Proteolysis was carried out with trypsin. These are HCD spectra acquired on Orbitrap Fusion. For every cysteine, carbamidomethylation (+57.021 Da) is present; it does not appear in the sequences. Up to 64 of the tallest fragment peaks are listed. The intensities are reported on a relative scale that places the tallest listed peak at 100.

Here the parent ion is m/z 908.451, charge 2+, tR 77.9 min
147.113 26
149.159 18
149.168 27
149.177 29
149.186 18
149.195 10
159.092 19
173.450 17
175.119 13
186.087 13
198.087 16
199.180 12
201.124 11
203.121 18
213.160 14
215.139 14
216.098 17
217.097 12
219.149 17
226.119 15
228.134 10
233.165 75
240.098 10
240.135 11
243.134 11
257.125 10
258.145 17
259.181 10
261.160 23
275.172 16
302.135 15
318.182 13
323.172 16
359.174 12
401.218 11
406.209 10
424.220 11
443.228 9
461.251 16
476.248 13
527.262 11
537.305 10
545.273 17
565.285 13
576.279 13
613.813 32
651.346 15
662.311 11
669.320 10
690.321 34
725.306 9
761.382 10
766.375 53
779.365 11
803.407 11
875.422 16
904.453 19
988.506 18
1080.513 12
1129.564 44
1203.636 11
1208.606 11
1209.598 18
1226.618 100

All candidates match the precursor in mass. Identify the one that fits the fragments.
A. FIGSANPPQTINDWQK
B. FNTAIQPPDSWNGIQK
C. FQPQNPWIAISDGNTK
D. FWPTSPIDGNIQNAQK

A fits best. Matched ions (b and y): 14 for A, 2 for B, 1 for C and 2 for D.

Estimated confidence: 0.99
Peak identities:
m/z 147.113: y1
m/z 159.092: immonium W
m/z 186.087: int. AN
m/z 198.087: int. GSA-H2O
m/z 215.139: int. TI
m/z 216.098: int. GSA
m/z 226.119: int. PQ
m/z 228.134: int. IN
m/z 233.165: a2
m/z 258.145: y2-NH3
m/z 261.160: b2
m/z 275.172: y2
m/z 318.182: b3
m/z 323.172: int. PPQ
m/z 424.220: int. PPQT
m/z 461.251: y3
m/z 476.248: b5
m/z 537.305: int. PPQTI
m/z 565.285: y9++
m/z 576.279: y4
m/z 613.813: y10++
m/z 651.346: int. PPQTIN
m/z 669.320: int. PQTIND
m/z 690.321: y5
m/z 803.407: y6
m/z 904.453: y7
m/z 1129.564: y9
m/z 1208.606: y10-H2O
m/z 1209.598: y10-NH3
m/z 1226.618: y10